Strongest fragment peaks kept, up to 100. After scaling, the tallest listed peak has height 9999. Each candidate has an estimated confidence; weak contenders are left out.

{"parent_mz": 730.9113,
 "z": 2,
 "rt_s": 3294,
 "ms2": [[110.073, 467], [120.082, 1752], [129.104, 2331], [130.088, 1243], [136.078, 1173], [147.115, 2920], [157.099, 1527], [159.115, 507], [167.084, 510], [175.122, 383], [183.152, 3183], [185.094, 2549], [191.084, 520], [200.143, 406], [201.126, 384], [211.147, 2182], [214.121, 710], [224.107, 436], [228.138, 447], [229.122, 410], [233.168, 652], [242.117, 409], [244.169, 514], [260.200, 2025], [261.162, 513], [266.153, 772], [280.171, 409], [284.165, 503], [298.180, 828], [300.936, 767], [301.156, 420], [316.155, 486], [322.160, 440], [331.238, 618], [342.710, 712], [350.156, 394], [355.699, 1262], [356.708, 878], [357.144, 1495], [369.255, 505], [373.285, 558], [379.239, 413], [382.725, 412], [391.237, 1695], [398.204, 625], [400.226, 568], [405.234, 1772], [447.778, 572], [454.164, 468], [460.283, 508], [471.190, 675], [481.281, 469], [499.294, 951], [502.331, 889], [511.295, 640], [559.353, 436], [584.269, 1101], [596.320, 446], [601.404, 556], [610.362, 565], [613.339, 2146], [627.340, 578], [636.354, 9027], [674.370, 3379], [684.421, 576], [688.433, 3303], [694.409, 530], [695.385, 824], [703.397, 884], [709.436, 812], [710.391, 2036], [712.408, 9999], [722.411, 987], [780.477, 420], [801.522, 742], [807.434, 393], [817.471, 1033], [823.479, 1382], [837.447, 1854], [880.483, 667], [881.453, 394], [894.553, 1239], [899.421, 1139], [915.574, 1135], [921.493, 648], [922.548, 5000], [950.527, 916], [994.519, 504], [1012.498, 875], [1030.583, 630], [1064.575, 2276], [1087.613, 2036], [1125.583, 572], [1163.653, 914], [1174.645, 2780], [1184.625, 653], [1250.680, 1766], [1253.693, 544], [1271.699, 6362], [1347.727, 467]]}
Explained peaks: [(129.104, "y1-H2O"), (130.088, "y1-NH3"), (136.078, "imm(Y)"), (147.115, "y1"), (183.152, "a2"), (211.147, "b2"), (260.200, "y2"), (266.153, "internal-PSV-H2O"), (280.171, "b3-H2O"), (284.165, "internal-PSV"), (298.180, "b3"), (301.156, "internal-SVN"), (331.238, "y3"), (379.239, "b4-H2O"), (460.283, "y4"), (511.295, "b5"), (559.353, "y5"), (674.370, "y12++"), (722.411, "y6"), (837.447, "y7"), (950.527, "y8"), (1064.575, "y9"), (1163.653, "y10"), (1250.680, "y11"), (1347.727, "y12")]
Candidate: LPSVNIDYVEAIK (0.99)
Modified residues: none
Chemical formula: C67H109N15O21
Calculated monoisotopic mass: 1459.7922 Da
Error: +10.8 ppm
Intensity explained: 26%
Neutral mass: 1459.808 Da
Probably mixed in: VGDKVNVPLPSGDNISVEILK, 3+, precursor 731.76. Ions: b2 157.099, y3 373.285, b4 400.226, b5 499.294, y4 502.331, b6 613.339, y6 688.433, b7 712.408, y7 801.522, b9 922.548, y10 1087.613, y11 1174.645, y12 1271.699

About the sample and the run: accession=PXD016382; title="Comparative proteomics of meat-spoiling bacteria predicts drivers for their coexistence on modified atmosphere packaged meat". Experimental condition: material: bacterial cells; medium: meat simulation medium; time: exponential growth phase. Proteins were digested with trypsin. Acquisition details: instrument Q Exactive HF-X, fragmentation HCD.